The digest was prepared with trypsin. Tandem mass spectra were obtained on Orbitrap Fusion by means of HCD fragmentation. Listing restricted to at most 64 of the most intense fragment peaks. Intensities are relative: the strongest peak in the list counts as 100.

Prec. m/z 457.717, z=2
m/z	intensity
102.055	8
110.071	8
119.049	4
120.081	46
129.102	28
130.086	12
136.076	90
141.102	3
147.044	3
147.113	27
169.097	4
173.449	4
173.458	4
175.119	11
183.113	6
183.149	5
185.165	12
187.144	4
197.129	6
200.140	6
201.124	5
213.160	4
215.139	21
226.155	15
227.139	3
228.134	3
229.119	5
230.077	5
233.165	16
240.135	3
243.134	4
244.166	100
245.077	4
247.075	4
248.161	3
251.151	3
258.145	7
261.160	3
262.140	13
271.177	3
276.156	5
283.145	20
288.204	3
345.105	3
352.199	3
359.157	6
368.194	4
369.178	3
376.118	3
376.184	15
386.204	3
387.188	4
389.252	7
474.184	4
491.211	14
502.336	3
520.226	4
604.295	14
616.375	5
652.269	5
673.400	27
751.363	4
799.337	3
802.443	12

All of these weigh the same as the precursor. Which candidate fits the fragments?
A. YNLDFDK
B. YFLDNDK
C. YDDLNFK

Pick B, YFLDNDK.

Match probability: 0.99
Fragment assignments:
ion	m/z
imm(F)	120.081
y1-H2O	129.102
y1-NH3	130.086
imm(Y)	136.076
y1	147.113
y2	262.140
a2	283.145
int(DND)	345.105
y3-NH3	359.157
y3	376.184
y4-NH3	474.184
y4	491.211
y5	604.295
y6	751.363
Looks chimeric with: LEGNITIR/2 at m/z 458.27, with y1 175.119, b2 243.134, y2 288.204, y3 389.252, y4 502.336, y5 616.375, y6 673.400, y7 802.443